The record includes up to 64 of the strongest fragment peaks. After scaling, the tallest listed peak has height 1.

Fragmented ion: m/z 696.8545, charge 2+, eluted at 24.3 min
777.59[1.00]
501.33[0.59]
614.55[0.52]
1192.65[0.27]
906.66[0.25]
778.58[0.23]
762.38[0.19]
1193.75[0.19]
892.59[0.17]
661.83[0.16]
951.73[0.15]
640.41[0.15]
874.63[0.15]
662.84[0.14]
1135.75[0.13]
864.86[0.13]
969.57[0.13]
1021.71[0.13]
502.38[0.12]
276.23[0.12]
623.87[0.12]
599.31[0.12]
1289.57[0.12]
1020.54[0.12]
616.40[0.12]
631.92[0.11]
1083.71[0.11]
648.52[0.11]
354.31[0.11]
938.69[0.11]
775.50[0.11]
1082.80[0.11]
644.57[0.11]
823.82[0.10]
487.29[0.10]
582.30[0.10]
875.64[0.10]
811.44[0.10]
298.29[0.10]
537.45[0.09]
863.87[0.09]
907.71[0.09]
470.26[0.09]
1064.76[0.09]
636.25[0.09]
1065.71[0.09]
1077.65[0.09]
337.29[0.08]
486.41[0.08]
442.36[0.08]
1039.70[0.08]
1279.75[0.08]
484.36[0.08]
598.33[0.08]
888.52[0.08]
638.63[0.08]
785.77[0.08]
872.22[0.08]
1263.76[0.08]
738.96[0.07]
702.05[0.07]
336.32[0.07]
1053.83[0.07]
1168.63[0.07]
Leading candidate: LSDGNEYLFQAK[Label:13C(6)15N(2)], confident
Chemical formula: C56[13C]6H93N13[15N]2O21
Calculated monoisotopic mass: 1391.6812 Da
Precursor mass error: +9.5 ppm
Share of listed intensity explained: 61%
Cleavages seen: 9 of 11
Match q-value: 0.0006
Source protein: Spectrin beta chain, non-erythrocytic 1 (Sptbn1, Q62261)
Taxon: Mus musculus
Stretches of unproven order: Q10-K12
Assigned peaks: 777.59 y6 | 501.33 y4 | 614.55 y5 | 1192.65 y10 | 906.66 y7 | 778.58 y6 13C | 762.38 b7-NH3 | 1193.75 y10 13C | 892.59 b8 | 640.41 y11^2 | 874.63 b8-H2O | 1021.71 b9-H2O | 502.38 y4 13C | 599.31 b6-NH3 | 1020.54 y8 | 616.40 b6 | 354.31 y3 | 487.29 b5 | 875.64 b8-H2O 13C | 298.29 b3-H2O | 907.71 y7 13C | 470.26 b5-NH3 | 1077.65 y9 | 337.29 y3-NH3 | 1039.70 b9 | 1279.75 y11 | 484.36 y4-NH3 | 598.33 b6-H2O | 888.52 y7-H2O | 336.32 y3-H2O

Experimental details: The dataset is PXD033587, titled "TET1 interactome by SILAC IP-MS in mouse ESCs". The sample is from Mus musculus. Sample details: material: embryonic stem cells; silac mix: empty vector IP (light) vs Tet1 FLAG IP (heavy). Enzyme used for proteolysis: trypsin. The instrument in this experiment was LTQ Orbitrap Velos; ions were fragmented by CID. Fragments were measured at unit resolution, so match them within 0.5 m/z.